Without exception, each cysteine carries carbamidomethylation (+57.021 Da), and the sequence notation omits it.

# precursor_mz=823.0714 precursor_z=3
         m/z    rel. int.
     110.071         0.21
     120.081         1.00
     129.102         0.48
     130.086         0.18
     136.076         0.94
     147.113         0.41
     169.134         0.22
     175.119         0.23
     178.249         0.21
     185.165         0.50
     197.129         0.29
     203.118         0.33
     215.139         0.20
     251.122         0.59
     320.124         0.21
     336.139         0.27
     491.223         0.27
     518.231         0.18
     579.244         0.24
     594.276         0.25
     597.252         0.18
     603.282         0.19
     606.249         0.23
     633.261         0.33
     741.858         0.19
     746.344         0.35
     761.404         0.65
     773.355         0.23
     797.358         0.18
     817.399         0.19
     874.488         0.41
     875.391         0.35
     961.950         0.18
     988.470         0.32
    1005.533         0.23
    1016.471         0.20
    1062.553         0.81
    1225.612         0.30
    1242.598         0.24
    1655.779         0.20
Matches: {"FMGLAHDKDINYGMLTDEVVAK": "90%"}
Calculated mass: 2466.1923 Da
Matched intensity: 59%
Bond coverage: 8 of 21
Peak identities: H immonium at 110.071 | F immonium at 120.081 | y1-H2O at 129.102 | y1-NH3 at 130.086 | Y immonium at 136.076 | y1 at 147.113 | internal LT-H2O at 197.129 | internal LT at 215.139 | a2 at 251.122 | b3 at 336.139 | y7 at 761.404 | b14++ at 797.358 | precursor-NH3+++ at 817.399 | y8 at 874.488 | b17++ at 961.950 | y9 at 1005.533 | y10 at 1062.553 | y11 at 1225.612 | b11 at 1242.598

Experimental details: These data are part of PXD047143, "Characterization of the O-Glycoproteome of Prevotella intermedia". Sample species: Prevotella intermedia ATCC 25611 = DSM 20706. Sample conditions: strain: ATCC 25611. Digestion of the proteins employed trypsin. MS used: Orbitrap Fusion Lumos.